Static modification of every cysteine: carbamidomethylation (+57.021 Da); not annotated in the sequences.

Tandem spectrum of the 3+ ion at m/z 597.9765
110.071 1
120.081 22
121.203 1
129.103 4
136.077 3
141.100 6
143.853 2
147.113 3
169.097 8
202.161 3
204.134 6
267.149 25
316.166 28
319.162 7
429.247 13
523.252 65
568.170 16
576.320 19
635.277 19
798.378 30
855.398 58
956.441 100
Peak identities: F immonium = 120.081, y1-18 = 129.103, y1 = 147.113, int PA = 169.097, y2 = 204.134, a2 = 267.149, int FPA = 316.166, y3 = 319.162, int PAFL = 429.247, y5 = 523.252, y7 = 798.378, y8 = 855.398, y9 = 956.441
Proposed peptide: FFPAFLLTGFQGFDGK 0.90
Modified residues: none
Molecular formula: C90H122N18O21
Theoretical neutral mass: 1790.9032 Da
Precursor mass error: +2.5 ppm
Matched intensity: 84%
Cleavages seen: 7 of 15
Source protein: Adenylosuccinate lyase, putative (BN1205_028510, B6KRK8)
Order not fixed by the main ion series: F1-L7, F10-Q11, G12-F13

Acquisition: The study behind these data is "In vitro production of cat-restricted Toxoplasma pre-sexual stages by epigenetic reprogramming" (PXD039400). The study's record names Homo sapiens and Toxoplasma gondii RH. Experimental condition: strain: RH AP2XII-1 mAID / AP2XI-2 mAID; material: infected human foreskin fibroblast cells; genotype: AP2XII-1 and AP2XI-2 conditional double knockdown (auxin-inducible degron); treatment: indole-3-acetic acid (AP2 depletion); time: 48 h; medium: DMEM with 10% fetal bovine serum. Digestion protease: trypsin. Spectra from Q Exactive HF.